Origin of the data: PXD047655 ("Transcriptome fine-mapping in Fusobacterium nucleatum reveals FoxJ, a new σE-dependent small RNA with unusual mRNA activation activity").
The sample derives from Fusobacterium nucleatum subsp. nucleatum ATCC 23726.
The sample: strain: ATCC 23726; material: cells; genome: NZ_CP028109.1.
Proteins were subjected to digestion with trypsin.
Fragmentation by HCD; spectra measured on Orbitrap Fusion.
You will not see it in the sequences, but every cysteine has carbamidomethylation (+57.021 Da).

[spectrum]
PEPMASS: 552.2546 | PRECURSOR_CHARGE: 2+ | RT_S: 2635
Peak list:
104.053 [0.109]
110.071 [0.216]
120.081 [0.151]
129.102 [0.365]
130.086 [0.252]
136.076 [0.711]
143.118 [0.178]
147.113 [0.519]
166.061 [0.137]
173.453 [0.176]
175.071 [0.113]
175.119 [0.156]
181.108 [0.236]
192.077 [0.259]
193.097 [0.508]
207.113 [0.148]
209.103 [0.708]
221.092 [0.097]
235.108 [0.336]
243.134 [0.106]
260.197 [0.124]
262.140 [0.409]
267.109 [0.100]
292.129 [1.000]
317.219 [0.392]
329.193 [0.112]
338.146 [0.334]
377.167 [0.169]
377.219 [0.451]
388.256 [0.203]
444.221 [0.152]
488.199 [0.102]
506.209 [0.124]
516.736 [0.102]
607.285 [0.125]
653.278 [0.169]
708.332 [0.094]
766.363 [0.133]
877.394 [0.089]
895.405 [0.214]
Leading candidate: AHELFEDDK (99%)
Modified residues: none
Formula: C48H70N12O18
Error: +1.4 ppm
Cleavages seen: 8 of 8
From protein: Sigma-70 region 2 (HMPREF0397_0658, D5RBS3)
Residues: 119-127
Neutral mass: 1102.495 Da
Residues the ladder does not order: none
Ion assignments: 110.071 (immonium H), 120.081 (immonium F), 129.102 (y1-18), 130.086 (y1-17), 147.113 (y1), 181.108 (a2), 209.103 (b2), 262.140 (y2), 338.146 (b3), 377.167 (y3), 488.199 (y4-18), 506.209 (y4), 516.736 (y8^2), 653.278 (y5), 766.363 (y6), 877.394 (y7-18), 895.405 (y7)